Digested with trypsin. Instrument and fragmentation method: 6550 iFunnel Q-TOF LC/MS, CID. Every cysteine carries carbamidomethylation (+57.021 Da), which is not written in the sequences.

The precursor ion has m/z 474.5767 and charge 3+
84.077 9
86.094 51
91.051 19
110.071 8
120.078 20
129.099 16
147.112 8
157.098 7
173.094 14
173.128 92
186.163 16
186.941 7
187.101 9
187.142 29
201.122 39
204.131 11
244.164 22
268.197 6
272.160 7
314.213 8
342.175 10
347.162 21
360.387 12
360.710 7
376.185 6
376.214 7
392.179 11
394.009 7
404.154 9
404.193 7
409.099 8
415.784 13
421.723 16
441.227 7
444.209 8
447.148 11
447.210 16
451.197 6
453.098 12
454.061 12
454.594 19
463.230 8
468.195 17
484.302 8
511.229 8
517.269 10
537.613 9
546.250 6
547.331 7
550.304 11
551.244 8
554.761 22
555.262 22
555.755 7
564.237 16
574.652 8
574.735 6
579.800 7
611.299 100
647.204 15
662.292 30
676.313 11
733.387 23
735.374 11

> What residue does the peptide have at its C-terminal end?
The residue is lysine (K).

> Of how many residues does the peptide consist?
The peptide is 13 residues long.

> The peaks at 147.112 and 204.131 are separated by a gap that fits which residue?
The match is glycine (G): gap 57.019, residue mass 57.021.

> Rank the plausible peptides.
TVLYDFHVAN[Deamidated]GGK, probability 90%

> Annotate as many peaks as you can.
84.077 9 ?
86.094 51 L/I immonium
91.051 19 ?
110.071 8 H immonium
120.078 20 F immonium
129.099 16 ?
147.112 8 y1
157.098 7 ?
173.094 14 ?
173.128 92 a2
186.163 16 ?
186.941 7 ?
187.101 9 ?
187.142 29 ?
201.122 39 b2
204.131 11 y2
244.164 22 ?
268.197 6 ?
272.160 7 ?
314.213 8 b3
342.175 10 y7^2+
347.162 21 ?
360.387 12 ?
360.710 7 ?
376.185 6 y4
376.214 7 ?
392.179 11 int. LYD
394.009 7 ?
404.154 9 ?
404.193 7 ?
409.099 8 ?
415.784 13 ?
421.723 16 ?
441.227 7 ?
444.209 8 ?
447.148 11 ?
447.210 16 ?
451.197 6 ?
453.098 12 ?
454.061 12 ?
454.594 19 ?
463.230 8 ?
468.195 17 ?
484.302 8 ?
511.229 8 ?
517.269 10 ?
537.613 9 ?
546.250 6 y10-17^2+
547.331 7 ?
550.304 11 ?
551.244 8 ?
554.761 22 y10^2+
555.262 22 y10^2+ isotope
555.755 7 ?
564.237 16 ?
574.652 8 ?
574.735 6 ?
579.800 7 ?
611.299 100 y11^2+
647.204 15 ?
662.292 30 ?
676.313 11 ?
733.387 23 ?
735.374 11 ?

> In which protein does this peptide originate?
Aminomethyltransferase (L484_014190, W9RJW9, Morus notabilis), residues 38 to 50.

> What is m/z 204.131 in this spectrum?
m/z 204.131 represents y2, namely the last 2 residues (GK), charge 1+.